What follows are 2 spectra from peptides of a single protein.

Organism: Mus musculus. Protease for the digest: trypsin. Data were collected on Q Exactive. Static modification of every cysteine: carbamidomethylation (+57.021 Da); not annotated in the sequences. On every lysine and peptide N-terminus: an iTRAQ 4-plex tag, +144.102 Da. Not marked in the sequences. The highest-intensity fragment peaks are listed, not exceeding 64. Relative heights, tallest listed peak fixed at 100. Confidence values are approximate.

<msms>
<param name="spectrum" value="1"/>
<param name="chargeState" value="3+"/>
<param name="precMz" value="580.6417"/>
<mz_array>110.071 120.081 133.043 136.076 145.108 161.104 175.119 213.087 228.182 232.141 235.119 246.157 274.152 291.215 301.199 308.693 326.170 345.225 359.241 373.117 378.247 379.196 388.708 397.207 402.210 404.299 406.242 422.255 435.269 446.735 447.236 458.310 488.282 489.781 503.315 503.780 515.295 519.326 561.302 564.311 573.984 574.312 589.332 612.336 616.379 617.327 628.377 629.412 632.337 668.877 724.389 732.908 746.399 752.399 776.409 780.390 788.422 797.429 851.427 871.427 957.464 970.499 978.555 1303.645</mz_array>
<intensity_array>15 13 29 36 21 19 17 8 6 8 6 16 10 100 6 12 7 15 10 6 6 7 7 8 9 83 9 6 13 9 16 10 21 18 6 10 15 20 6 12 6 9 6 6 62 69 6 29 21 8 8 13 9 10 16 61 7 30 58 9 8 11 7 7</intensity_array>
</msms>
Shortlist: {"TIEEYAICPDLK": "99%"}
Labelled peaks: 133.043 -> imm(C(cam)), 136.076 -> imm(Y), 145.108 -> intact tag, 213.087 -> internal PD, 246.157 -> b1+, 291.215 -> y1+, 308.693 -> y4++, 326.170 -> internal PDL, 359.241 -> b2+, 373.117 -> internal CPD, 388.708 -> y5++, 404.299 -> y2+, 488.282 -> b3+, 519.326 -> y3+, 589.332 -> a4+, 616.379 -> y4+, 617.327 -> b4+, 752.399 -> a5+, 776.409 -> y5+, 780.390 -> b5+, 851.427 -> b6+

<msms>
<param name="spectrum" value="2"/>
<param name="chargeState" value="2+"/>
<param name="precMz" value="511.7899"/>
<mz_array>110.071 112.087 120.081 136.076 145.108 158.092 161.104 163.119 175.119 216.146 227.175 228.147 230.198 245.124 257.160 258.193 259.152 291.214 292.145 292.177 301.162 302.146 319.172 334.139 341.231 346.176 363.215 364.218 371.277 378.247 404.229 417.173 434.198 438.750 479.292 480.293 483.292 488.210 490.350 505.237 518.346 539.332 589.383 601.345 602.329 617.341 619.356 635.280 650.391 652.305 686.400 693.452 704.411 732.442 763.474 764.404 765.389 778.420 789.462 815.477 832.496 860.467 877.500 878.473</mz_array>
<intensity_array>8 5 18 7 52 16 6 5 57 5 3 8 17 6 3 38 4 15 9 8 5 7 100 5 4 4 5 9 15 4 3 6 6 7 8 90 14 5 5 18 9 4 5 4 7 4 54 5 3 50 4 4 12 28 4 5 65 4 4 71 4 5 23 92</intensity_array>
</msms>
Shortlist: {"LIFADGSR": "99%"}
Labelled peaks: 112.087 -> imm(R-NH3), 120.081 -> imm(F), 145.108 -> intact tag, 158.092 -> y1-NH3+, 175.119 -> y1+, 230.198 -> a1+, 245.124 -> y2-NH3+, 258.193 -> b1+, 301.162 -> y3-H2O+, 302.146 -> y3-NH3+, 319.172 -> y3+, 334.139 -> internal FAD, 371.277 -> b2+, 417.173 -> y4-NH3+, 434.198 -> y4+, 488.210 -> y5-NH3+, 490.350 -> a3+, 505.237 -> y5+, 518.346 -> b3+, 589.383 -> b4+, 635.280 -> y6-NH3+, 652.305 -> y6+, 686.400 -> b5-H2O+, 704.411 -> b5+, 765.389 -> y7+

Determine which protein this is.
Phosphoglucomutase-1 (Pgm1, Q9D0F9).

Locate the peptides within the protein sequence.
TIEEYAICPDLK (153-164), LIFADGSR (492-499).

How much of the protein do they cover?
4% (20 of 562 residues).